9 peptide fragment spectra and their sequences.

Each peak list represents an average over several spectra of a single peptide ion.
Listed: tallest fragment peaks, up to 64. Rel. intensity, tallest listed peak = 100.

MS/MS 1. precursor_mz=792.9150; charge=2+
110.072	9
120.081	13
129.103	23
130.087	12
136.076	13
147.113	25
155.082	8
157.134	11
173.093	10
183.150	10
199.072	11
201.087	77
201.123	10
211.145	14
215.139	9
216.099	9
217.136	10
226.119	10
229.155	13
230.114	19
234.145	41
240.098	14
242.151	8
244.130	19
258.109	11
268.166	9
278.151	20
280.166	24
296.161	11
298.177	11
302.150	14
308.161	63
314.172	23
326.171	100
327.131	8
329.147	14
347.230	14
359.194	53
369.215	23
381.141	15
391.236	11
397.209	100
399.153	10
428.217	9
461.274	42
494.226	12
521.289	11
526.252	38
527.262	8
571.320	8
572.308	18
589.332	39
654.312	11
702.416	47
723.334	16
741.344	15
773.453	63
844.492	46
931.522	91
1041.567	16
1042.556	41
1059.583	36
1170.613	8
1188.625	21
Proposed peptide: Q[Gln->pyro-Glu]TLAEQSAALQNLSK
Reliability: 99%
Modifications: cyclisation to pyroglutamate on Q1; Theoretical neutral mass: 1583.8155 Da; Explained intensity: 79%; Cleavages seen: 12 of 14
Ion assignments: 397.209 [b4] | 326.171 [b3] | 931.522 [y9] | 201.087 [int(AE)] | 308.161 [b3-H2O] | 773.453 [y7] | 702.416 [y6] | 844.492 [y8] | 461.274 [y4] | 1042.556 [y10-NH3] | 234.145 [y2] | 589.332 [y5] | 526.252 [b5] | 1059.583 [y10] | 147.113 [y1] | 129.103 [y1-H2O] | 369.215 [a4] | 314.172 [int(LAE)] | 1188.625 [y11] | 230.114 [int(SAA)] | 572.308 [y5-NH3] | 723.334 [b7-H2O] | 1041.567 [y10-H2O] | 741.344 [b7] | 347.230 [y3] | 329.147 [int(AEQ)] | 240.098 [int(EQ-H2O)] | 130.087 [y1-NH3] | 654.312 [b6] | 521.289 [y10-H2O^2] | 258.109 [int(EQ)] | 298.177 [a3] | 296.161 [int(LAE-H2O)] | 173.093 [int(AE-CO)] | 201.123 [int(LS)] | 215.139 [int(TL)] | 216.099 [int(QS)] | 571.320 [y5-H2O] | 1170.613 [y11-H2O] | 527.262 [b5 13C] | 242.151 [int(LQ)]

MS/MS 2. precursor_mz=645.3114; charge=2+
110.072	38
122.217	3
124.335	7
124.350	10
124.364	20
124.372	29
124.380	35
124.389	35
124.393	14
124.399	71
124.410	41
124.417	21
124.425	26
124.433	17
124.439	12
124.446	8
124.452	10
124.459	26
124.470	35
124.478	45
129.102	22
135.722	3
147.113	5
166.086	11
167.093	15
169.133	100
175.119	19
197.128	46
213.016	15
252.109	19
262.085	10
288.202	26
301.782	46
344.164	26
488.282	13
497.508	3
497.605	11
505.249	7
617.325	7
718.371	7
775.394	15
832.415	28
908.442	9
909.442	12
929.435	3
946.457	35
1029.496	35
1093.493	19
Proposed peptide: PVM[Oxidation]NGGTEAELR
Reliability: 99%
Modifications: oxidation on M3; Theoretical neutral mass: 1288.6082 Da; Explained intensity: 35%; Cleavages seen: 9 of 11
Ion assignments: 169.133 [a2] | 197.128 [b2] | 946.457 [y9] | 1029.496 [y10-CH4SO] | 832.415 [y8] | 344.164 [b3] | 288.202 [y2] | 1093.493 [y10] | 175.119 [y1] | 775.394 [y7] | 488.282 [y4] | 718.371 [y6] | 617.325 [y5] | 929.435 [y9-NH3]

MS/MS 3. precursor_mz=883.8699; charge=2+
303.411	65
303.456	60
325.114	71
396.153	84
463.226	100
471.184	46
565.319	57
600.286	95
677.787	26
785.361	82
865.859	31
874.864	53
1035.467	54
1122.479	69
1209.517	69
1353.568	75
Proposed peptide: Q[Gln->pyro-Glu]GSSAGSSSSYGQHGSGSR
Reliability: 90%
Modifications: cyclisation to pyroglutamate on Q1; Theoretical neutral mass: 1765.7252 Da; Explained intensity: 77%; Cleavages seen: 8 of 18
Ion assignments: 463.226 [y5] | 600.286 [y6] | 396.153 [b5-H2O] | 785.361 [y8] | 1353.568 [y14] | 325.114 [b4-H2O] | 1209.517 [y12] | 1122.479 [y11] | 1035.467 [y10] | 874.864 [precursor-H2O^2] | 471.184 [b6]

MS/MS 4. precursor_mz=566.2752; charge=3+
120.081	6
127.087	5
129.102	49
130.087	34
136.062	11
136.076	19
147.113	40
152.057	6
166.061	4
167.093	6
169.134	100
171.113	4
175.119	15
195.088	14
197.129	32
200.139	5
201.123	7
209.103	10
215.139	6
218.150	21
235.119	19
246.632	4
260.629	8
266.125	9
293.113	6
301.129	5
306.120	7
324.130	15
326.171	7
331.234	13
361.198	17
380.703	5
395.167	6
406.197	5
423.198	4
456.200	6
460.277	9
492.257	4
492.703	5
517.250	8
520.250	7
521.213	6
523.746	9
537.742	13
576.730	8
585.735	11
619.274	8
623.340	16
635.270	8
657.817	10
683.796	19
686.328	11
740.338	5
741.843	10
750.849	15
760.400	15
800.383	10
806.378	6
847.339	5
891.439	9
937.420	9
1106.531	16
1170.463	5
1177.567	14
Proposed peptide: PVEGHASQMHYELAK
Reliability: 99%
Modifications: none; Theoretical neutral mass: 1695.8039 Da; Explained intensity: 79%; Cleavages seen: 13 of 14
Ion assignments: 169.134 [a2] | 129.102 [y1-H2O] | 147.113 [y1] | 130.087 [y1-NH3] | 197.129 [b2] | 218.150 [y2] | 683.796 [b12^2] | 136.076 [imm. Y] | 623.340 [y5] | 1106.531 [y9] | 324.130 [int(EGH)] | 760.400 [y6] | 750.849 [y13^2] | 195.088 [int(GH)] | 1177.567 [y10] | 537.742 [b10^2] | 331.234 [y3] | 686.328 [y12^2] | 741.843 [y13-H2O^2] | 657.817 [y11^2] | 800.383 [y14^2] | 209.103 [int(HA)] | 937.420 [b9] | 266.125 [int(GHA)] | 891.439 [y7] | 460.277 [y4] | 619.274 [b11^2] | 260.629 [b5^2] | 201.123 [y2-NH3] | 520.250 [b5] | 326.171 [b3] | 306.120 [int(EGH-H2O)] | 395.167 [int(EGHA)] | 293.113 [int(YE)] | 167.093 [int(GH-CO)] | 806.378 [b8] | 200.139 [y2-H2O] | 380.703 [y6^2] | 406.197 [int(YEL)] | 301.129 [int(HY)] | 740.338 [b13^2] | 492.257 [a5] | 423.198 [int(VEGH)]

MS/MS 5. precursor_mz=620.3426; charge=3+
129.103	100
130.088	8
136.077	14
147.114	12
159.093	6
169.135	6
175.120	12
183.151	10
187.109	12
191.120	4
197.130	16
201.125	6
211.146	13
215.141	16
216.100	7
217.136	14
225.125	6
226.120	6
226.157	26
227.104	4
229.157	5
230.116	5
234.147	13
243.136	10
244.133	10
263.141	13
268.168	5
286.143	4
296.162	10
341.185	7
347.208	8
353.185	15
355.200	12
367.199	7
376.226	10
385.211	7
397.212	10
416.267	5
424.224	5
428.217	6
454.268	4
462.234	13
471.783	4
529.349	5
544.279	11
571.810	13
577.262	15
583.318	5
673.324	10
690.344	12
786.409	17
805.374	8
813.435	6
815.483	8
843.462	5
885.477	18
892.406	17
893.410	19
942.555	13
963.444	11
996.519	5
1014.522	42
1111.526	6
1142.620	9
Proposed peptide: Q[Gln->pyro-Glu]IQALEHQLGTQLLQR
Reliability: 90%
Modifications: cyclisation to pyroglutamate on Q1; Theoretical neutral mass: 1858.0061 Da; Explained intensity: 10%; Cleavages seen: 7 of 15
Ion assignments: 197.130 [a2] | 353.185 [b3] | 175.120 [y1] | 815.483 [y7] | 225.125 [b2] | 424.224 [b4] | 529.349 [y4] | 416.267 [y3]

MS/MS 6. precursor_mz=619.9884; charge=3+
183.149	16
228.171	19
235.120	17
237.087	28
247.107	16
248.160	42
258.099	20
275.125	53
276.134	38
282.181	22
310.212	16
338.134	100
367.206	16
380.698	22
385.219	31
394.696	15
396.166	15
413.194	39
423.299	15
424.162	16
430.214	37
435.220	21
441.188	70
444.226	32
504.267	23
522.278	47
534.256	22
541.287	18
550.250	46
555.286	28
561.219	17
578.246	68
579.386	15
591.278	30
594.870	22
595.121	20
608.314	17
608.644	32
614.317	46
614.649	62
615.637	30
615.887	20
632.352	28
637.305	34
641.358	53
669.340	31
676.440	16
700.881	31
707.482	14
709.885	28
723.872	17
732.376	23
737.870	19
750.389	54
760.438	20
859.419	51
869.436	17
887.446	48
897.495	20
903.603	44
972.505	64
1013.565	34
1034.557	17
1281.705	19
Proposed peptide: Q[Gln->pyro-Glu]YHHPLVIHLDHHTK
Reliability: 90%
Modifications: cyclisation to pyroglutamate on Q1; Theoretical neutral mass: 1856.9434 Da; Explained intensity: 28%; Cleavages seen: 6 of 14
Ion assignments: 614.649 [precursor-NH3^3 13C] | 750.389 [y6] | 887.446 [y7] | 522.278 [y4] | 614.317 [precursor-NH3^3] | 248.160 [y2] | 637.305 [y5] | 444.226 [y7^2] | 385.219 [y3] | 504.267 [y4-H2O] | 732.376 [y6-H2O] | 435.220 [y7-H2O^2] | 869.436 [y7-H2O] | 310.212 [int(PLV)] | 367.206 [y3-H2O] | 247.107 [a2] | 423.299 [int(PLVI)]

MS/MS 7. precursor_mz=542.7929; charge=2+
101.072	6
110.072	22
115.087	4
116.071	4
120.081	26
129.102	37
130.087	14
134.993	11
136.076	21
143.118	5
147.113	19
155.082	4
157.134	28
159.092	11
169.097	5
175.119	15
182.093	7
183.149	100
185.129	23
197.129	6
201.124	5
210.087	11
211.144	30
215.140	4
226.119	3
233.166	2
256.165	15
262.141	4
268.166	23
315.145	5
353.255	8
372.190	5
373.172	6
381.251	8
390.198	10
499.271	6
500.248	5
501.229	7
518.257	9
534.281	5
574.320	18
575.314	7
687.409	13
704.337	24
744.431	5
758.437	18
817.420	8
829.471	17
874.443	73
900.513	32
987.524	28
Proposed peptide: PLGLWQQDK
Reliability: 99%
Modifications: none; Theoretical neutral mass: 1083.5713 Da; Explained intensity: 57%; Cleavages seen: 8 of 8
Ion assignments: 183.149 [a2] | 874.443 [y7] | 129.102 [y1-H2O] | 211.144 [b2] | 987.524 [y8] | 704.337 [y5] | 268.166 [b3] | 147.113 [y1] | 130.087 [y1-NH3] | 159.092 [imm. W] | 390.198 [y3] | 518.257 [y4] | 817.420 [y6] | 353.255 [a4] | 381.251 [b4] | 501.229 [y4-NH3] | 373.172 [y3-NH3] | 101.072 [imm. Q] | 372.190 [y3-H2O] | 315.145 [int(WQ)] | 500.248 [y4-H2O] | 534.281 [precursor-NH3^2] | 262.141 [y2]

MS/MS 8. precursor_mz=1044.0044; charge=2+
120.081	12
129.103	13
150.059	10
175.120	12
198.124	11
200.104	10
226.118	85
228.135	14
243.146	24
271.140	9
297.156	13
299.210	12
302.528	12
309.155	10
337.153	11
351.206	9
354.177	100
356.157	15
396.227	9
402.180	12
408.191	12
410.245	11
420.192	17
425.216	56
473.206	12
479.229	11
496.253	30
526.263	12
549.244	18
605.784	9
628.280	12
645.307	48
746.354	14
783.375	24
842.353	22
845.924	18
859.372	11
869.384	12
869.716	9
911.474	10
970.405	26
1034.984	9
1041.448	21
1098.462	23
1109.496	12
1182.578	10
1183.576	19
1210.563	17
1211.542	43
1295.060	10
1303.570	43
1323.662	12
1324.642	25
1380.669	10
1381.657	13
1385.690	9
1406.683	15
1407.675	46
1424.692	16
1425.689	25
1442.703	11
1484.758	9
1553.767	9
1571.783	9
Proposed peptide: QPFYGEHQAGILTPQQAAM
Reliability: 90%
Modifications: none; Theoretical neutral mass: 2085.9942 Da; Explained intensity: 61%; Cleavages seen: 6 of 18
Ion assignments: 354.177 [int(PQQ)] | 226.118 [b2] | 425.216 [int(PQQA)] | 645.307 [y6] | 1211.542 [b11-NH3] | 496.253 [int(PQQAA)] | 970.405 [b8-NH3] | 1324.642 [b12-NH3] | 1425.689 [b13-NH3] | 1098.462 [b10-NH3] | 842.353 [b7-NH3] | 1041.448 [b9-NH3] | 549.244 [b10-H2O^2] | 1210.563 [b11-H2O] | 420.192 [y4] | 1424.692 [b13-H2O] | 356.157 [b3-NH3] | 746.354 [y7] | 628.280 [y6-NH3] | 1323.662 [b12-H2O] | 120.081 [imm. F] | 402.180 [y4-H2O] | 408.191 [int(PFY)] | 1442.703 [b13] | 859.372 [b7] | 198.124 [a2] | 150.059 [y1] | 200.104 [int(QA)] | 271.140 [int(QAA)] | 1034.984 [precursor-H2O^2] | 605.784 [b11-H2O^2]

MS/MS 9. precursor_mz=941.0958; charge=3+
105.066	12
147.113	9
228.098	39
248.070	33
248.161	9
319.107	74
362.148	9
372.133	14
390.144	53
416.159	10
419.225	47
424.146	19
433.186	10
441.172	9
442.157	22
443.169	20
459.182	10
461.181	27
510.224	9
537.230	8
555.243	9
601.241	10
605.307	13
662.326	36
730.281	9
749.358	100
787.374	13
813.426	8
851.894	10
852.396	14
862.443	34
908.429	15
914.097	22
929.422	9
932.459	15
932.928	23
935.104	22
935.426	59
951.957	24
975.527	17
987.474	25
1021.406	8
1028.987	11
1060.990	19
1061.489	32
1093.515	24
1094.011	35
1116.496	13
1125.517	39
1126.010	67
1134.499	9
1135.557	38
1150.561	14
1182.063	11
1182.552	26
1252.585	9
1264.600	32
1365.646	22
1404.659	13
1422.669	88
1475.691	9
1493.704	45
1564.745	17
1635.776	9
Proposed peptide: QDNTIEM[Oxidation]ASLESC[Carbamidomethyl]IREDLNENAPR
Reliability: 90%
Modifications: oxidation on M7 and carbamidomethylation on C13; Theoretical neutral mass: 2820.2654 Da; Explained intensity: 34%; Cleavages seen: 10 of 23
Ion assignments: 1126.010 [y19^2 13C] | 935.426 [precursor-NH3^3] | 1125.517 [y19^2] | 1094.011 [y19-CH4SO^2 13C] | 1061.489 [b18^2] | 1182.552 [y20^2 13C] | 987.474 [y17^2] | 1093.515 [y19-CH4SO^2] | 951.957 [y16^2] | 935.104 [precursor-H2O^3] | 442.157 [b4-NH3] | 1060.990 [y18^2] | 908.429 [y15^2] | 852.396 [y14^2 13C] | 1116.496 [y19-H2O^2] | 787.374 [y13^2] | 1182.063 [y20^2] | 1028.987 [y18-CH4SO^2] | 459.182 [b4] | 851.894 [y14^2] | 441.172 [b4-H2O] | 555.243 [b5-NH3] | 813.426 [y7]

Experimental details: Sample origin: Escherichia coli. MS/MS fragmentation: HCD.